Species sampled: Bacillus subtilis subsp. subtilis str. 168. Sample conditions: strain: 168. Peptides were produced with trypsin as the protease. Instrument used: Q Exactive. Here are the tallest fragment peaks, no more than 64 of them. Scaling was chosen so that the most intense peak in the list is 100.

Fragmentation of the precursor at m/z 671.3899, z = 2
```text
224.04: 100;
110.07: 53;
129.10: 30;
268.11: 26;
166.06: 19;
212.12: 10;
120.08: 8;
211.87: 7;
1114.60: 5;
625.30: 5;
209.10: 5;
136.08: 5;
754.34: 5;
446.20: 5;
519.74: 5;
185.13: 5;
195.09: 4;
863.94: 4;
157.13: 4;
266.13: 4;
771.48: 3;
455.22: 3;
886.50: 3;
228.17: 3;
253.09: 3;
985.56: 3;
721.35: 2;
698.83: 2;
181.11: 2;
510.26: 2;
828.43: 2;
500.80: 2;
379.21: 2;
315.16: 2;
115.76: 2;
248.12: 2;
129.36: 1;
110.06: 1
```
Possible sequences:
1. VKEVDGVNVLAAK | 90%
Monoisotopic mass: 1340.7664 Da
Bonds covered: 3 of 12
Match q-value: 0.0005
Observed mass: 1340.765 Da
Peak labels: 129.10 is y1-H2O; 1114.60 is y11; 886.50 is y9; 228.17 is b2; 985.56 is y10